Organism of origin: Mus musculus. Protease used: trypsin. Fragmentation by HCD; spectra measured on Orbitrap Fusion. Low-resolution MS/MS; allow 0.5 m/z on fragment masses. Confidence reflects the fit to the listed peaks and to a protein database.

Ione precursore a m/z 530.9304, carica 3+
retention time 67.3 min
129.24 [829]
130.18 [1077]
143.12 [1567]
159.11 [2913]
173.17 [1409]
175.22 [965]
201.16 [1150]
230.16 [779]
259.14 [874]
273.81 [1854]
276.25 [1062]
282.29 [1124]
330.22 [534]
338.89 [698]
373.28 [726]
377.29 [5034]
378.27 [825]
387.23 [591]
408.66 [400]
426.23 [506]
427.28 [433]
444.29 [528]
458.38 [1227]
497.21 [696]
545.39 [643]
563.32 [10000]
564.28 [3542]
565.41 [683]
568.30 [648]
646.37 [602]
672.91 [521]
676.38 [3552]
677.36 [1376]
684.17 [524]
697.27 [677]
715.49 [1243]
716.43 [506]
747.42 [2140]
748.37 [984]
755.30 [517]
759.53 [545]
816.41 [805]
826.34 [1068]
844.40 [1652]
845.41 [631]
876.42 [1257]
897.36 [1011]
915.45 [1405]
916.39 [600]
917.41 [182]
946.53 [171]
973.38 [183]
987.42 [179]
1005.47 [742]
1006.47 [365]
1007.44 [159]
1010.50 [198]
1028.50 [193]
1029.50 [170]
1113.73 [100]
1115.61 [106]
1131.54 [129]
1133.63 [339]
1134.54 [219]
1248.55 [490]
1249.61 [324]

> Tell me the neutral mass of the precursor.
With 1.00728 as the proton mass, (m/z − 1.00728) × 3 = 1589.769 Da.

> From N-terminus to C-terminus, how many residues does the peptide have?
Residues: 15.

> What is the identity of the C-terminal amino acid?
The residue is arginine (R).

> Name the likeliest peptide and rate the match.
AASLDGAEEALWTTR [confident, 99%]

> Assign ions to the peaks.
- 563.32: y4
- 377.29: y3
- 676.38: y5
- 564.28: y4 isotope
- 159.11: W immonium
- 747.42: y6
- 844.40: b9
- 143.12: b2
- 915.45: b10
- 677.36: y5 isotope
- 876.42: y7
- 715.49: b8
- 458.38: b10^2 or b5
- 282.29: y4^2
- 826.34: b9-H2O
- 276.25: y2
- 897.36: b10-H2O
- 748.37: y6 isotope
- 175.22: y1
- 259.14: y2-NH3
- 378.27: y3 isotope
- 816.41: a9
- 230.16: b3
- 1005.47: y8
- 338.89: y5^2
- 497.21: b6-H2O
- 697.27: b8-H2O
- 568.30: b7-H2O
- 545.39: y4-H2O
- 845.41: b9 isotope
- 916.39: b10 isotope
- 716.43: b8 isotope
- 1248.55: y11
- 1006.47: y8 isotope
- 1133.63: y10
- 1249.61: y11 isotope
- 1134.54: y10 isotope
- 1028.50: b11

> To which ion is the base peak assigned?
m/z 563.32 is due to y4, that is, the last 4 residues (WTTR), charge 1+.